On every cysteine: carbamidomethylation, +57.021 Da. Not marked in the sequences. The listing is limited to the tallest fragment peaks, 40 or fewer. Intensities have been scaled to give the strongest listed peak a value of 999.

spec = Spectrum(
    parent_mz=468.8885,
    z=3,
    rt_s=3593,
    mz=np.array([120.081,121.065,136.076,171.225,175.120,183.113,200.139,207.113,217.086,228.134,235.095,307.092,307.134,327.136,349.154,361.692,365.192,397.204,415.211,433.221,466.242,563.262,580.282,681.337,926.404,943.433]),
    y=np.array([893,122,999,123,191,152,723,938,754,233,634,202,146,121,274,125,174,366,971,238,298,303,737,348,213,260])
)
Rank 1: AYNIDFTNTW(+3.99)R - probable
PTMs: oxidation to kynurenine on W10
Error: -2.4 ppm
Matched intensity: 62%
Protein: pectinesterase (AO090020000404, Q2U4C1)
Protein's organism: Aspergillus oryzae
Precursor neutral mass: 1403.644 Da
Stretches of unproven order: A1-N3, D5-F6
Annotated peaks: {"120.08": "imm. F", "136.08": "imm. Y", "175.12": "y1", "200.14": "internal-NI-CO", "207.11": "a2", "228.13": "internal-NI", "349.15": "b3", "365.19": "y2", "466.24": "y3", "563.26": "y4-NH3", "580.28": "y4", "681.34": "y5", "926.40": "y7-NH3", "943.43": "y7"}

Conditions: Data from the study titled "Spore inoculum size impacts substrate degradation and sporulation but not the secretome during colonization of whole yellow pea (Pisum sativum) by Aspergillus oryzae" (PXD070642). Species listed for the study: Lathyrus oleraceus and Aspergillus oryzae RIB40. Sample conditions: material: aqueous extract of colonized pea; time: 7 days; medium: whole yellow pea (solid-state fermentation). Cleavage enzyme: trypsin. MS used: Orbitrap Exploris 480.